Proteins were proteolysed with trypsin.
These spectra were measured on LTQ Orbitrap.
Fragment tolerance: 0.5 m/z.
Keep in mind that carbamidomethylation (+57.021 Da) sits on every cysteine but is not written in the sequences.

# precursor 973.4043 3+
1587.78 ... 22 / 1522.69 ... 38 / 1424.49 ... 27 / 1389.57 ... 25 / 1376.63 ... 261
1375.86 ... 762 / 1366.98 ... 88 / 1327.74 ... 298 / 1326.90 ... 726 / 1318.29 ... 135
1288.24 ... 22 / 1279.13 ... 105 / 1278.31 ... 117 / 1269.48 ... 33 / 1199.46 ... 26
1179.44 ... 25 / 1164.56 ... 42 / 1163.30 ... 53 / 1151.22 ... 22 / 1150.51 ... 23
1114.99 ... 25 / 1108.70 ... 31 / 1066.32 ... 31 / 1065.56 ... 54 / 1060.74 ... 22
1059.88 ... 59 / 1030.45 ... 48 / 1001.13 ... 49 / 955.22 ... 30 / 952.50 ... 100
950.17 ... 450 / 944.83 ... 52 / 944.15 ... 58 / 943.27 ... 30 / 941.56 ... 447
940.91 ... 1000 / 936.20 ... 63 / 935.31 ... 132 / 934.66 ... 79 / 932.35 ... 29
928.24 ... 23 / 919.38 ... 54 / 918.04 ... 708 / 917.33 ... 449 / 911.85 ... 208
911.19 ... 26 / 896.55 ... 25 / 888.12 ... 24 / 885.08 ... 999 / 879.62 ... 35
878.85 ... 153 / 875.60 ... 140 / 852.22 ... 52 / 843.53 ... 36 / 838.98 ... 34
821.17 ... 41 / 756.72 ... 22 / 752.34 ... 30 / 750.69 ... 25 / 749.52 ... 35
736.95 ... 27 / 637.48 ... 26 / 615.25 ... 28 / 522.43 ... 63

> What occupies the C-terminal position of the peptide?
R, arginine.

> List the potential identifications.
APPPVQIVDINHDDEDDES(+79.97)DDEFAR (prob. 0.98)

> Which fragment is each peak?
940.91 is parent-H3PO4+++, 885.08 is y22+++, 1375.86 is y23++, 1326.90 is y22++, 950.17 is y8-H3PO4 or y24+++, 917.33 is b9, 878.85 is b16++ or y14-H2O++, 1318.29 is y22-H2O++ or y22-NH3++, 1278.31 is y10, 1279.13 is y10 isotope, 952.50 is y16-H3PO4++, 1366.98 is y23-NH3++ or y23-H2O++, 919.38 is y7, 1163.30 is y9, 944.83 is y15++, 1030.45 is b10, 838.98 is y14-H3PO4++, 752.34 is y6, 1288.24 is b23-H3PO4++